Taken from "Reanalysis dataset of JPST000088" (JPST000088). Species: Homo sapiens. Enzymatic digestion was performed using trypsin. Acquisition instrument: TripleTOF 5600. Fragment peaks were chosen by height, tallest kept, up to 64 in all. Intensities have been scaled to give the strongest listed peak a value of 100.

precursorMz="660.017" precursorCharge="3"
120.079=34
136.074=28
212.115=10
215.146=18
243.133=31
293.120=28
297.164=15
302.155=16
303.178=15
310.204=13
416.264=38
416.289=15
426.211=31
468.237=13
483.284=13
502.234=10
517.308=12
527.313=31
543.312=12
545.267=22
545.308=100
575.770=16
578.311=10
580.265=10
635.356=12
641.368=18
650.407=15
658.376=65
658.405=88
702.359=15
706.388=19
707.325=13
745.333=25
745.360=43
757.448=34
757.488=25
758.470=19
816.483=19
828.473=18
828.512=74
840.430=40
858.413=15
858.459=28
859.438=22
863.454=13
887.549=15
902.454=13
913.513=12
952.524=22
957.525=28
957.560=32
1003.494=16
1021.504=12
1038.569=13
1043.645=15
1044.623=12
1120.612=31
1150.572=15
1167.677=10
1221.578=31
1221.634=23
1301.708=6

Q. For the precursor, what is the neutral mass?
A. The neutral mass is 1977.029 Da, from (m/z − 1.00728) × 3.

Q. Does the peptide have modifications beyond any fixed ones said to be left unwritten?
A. No, none.

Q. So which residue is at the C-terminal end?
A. Residue: arginine (R).

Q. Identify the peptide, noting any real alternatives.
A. FTAPQAELYEAVLEIQR
Estimated confidence: 0.99

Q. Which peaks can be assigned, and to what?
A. 545.308 (y4) | 658.376 (y5) | 745.360 (b7) | 840.430 (b8-H2O) | 416.264 (y3) | 757.448 (y6) | 120.079 (imm. F) | 1120.612 (y9) | 1221.578 (b11) | 957.525 (y8) | 136.074 (imm. Y) | 545.267 (b5) | 641.368 (y5-NH3) | 302.155 (b3-H2O) | 1003.494 (b9-H2O) | 303.178 (y2) | 1021.504 (b9)

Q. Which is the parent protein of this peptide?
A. Xaa-Pro aminopeptidase 3 (XPNPEP3, Q9NQH7), residues 353 to 369.

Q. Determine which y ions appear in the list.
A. y2, y3, y4, y5, y6, y8 and y9.